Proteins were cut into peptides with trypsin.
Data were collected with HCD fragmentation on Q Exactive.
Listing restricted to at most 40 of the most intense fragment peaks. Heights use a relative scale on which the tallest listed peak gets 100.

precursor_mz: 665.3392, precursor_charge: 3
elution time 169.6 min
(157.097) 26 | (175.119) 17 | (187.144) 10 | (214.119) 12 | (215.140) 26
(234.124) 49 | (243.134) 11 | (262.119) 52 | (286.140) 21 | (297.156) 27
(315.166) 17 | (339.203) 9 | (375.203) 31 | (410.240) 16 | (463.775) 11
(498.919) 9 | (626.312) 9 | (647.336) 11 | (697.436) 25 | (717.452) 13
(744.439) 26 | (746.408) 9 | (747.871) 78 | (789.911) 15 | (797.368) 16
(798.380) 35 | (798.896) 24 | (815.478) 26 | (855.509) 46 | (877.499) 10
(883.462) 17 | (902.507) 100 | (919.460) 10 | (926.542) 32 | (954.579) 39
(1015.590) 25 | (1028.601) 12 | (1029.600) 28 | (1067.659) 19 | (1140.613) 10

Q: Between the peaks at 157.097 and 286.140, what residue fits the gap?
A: For a gap of 129.043, the match is glutamate (E), with residue mass 129.043.

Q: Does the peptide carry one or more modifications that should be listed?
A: No, nothing to report.

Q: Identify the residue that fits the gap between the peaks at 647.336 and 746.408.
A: The step is 99.072; valine (V) has residue mass 99.068 and matches it.

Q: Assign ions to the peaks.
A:
* 157.097 = b2
* 175.119 = y1
* 286.140 = b3
* 315.166 = y5-H2O++
* 626.312 = y10-NH3++
* 647.336 = y5
* 746.408 = y6
* 747.871 = y12++
* 883.462 = y7
* 919.460 = y15++

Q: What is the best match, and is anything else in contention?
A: GVELTPEQWAHVTELER (near certain)

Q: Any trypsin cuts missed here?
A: The peptide contains none.

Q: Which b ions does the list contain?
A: b2 and b3.

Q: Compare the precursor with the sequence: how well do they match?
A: The m/z calculates to 665.3374, so the error is +2.6 ppm.